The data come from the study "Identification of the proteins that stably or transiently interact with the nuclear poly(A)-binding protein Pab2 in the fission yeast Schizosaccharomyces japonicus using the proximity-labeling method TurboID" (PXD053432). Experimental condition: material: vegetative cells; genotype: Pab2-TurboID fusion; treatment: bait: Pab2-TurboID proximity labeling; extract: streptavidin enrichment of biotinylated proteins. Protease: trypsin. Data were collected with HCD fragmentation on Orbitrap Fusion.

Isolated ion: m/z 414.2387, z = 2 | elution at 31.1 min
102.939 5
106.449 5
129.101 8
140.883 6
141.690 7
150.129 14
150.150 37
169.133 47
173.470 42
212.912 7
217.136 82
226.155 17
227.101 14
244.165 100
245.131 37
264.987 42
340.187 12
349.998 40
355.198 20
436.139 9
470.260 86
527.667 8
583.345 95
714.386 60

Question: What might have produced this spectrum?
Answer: IMLPEPK
Confidence in the match: 0.99
Competing matches: none found

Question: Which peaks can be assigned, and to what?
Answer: 244.17 [y2]; 583.35 [y5]; 470.26 [y4]; 217.14 [a2]; 714.39 [y6]; 245.13 [b2]; 355.20 [y3-H2O]; 226.16 [y2-H2O]; 227.10 [internal PE]; 340.19 [internal LPE]; 129.10 [y1-H2O]

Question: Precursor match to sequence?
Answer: m/z (calc) = 414.2384; error = +0.7 ppm.